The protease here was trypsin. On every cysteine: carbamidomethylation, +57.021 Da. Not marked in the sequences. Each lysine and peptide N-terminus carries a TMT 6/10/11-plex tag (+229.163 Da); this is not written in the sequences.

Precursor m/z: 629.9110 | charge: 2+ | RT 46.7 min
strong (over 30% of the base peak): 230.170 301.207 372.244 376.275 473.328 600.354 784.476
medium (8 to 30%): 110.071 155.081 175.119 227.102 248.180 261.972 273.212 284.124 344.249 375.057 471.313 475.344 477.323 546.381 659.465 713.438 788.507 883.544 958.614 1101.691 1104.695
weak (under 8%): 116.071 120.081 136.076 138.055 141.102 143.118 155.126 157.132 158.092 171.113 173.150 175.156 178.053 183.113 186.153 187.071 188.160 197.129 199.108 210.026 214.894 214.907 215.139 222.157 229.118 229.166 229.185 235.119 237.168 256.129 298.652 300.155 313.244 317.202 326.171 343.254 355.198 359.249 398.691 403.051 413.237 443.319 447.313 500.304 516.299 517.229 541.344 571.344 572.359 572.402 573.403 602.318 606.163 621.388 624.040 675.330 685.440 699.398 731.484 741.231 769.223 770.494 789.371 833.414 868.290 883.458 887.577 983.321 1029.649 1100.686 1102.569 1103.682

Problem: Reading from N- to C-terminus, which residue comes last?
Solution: It is lysine (K).

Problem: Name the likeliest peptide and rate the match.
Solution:
- AAVELAVK [almost certain, 99%]

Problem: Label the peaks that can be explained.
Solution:
tag ion: 230.170
y1: 376.275
b4: 600.354
b2: 372.244
b1: 301.207
b6: 784.476
y2: 475.344
b3: 471.313
b5: 713.438
y3: 546.381
y4: 659.465
y5: 788.507
a1: 273.212
b7: 883.544
a2: 344.249
y7: 958.614
a3: 443.319
y6: 887.577
a4: 572.359
y5-H2O: 770.494
int(VE): 229.118
a5: 685.440
y1-NH3: 359.249
int(AV-CO): 143.118
int(AV): 171.113
int(AVE): 300.155
int(AVEL): 413.237

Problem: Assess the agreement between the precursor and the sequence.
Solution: The deviation from the calculated m/z of 629.9104 is +1.0 ppm.

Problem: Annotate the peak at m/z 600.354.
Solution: The signal at m/z 600.354 corresponds to b4, namely the first 4 residues (AAVE), charge 1+.

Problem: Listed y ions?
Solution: y1, y2, y3, y4, y5, y6 and y7.